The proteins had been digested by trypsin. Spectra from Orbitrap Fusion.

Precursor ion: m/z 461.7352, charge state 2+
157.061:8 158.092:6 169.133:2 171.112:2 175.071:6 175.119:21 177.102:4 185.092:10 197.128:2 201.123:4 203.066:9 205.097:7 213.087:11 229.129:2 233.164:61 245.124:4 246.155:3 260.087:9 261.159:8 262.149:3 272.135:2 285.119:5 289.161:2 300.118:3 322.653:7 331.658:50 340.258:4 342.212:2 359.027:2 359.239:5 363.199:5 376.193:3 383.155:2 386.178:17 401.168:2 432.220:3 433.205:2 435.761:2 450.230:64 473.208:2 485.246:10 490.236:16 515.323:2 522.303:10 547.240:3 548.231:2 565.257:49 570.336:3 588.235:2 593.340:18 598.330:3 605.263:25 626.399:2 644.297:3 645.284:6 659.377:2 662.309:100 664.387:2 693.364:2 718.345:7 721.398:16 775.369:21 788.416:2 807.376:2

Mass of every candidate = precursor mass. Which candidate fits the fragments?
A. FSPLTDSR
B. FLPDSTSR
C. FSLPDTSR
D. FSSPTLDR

Answer B: FLPDSTSR. Matched ions (b and y): 2 for A, 8 for B, 3 for C and 1 for D.

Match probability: 0.99
Peaks accounted for:
* 175.12 = y1
* 262.15 = y2
* 363.20 = y3
* 450.23 = y4
* 565.26 = y5
* 662.31 = y6
* 331.66 = y6++
* 261.16 = b2
* 158.09 = y1-NH3
* 245.12 = y2-NH3
* 432.22 = y4-H2O
* 433.21 = y4-NH3
* 548.23 = y5-NH3
* 644.30 = y6-H2O
* 645.28 = y6-NH3
* 322.65 = y6-H2O++
* 233.16 = a2
* 175.07 = DS-CO internal
* 185.09 = PD-CO internal
* 203.07 = DS internal
* 213.09 = PD internal
* 300.12 = PDS internal
* 401.17 = PDST internal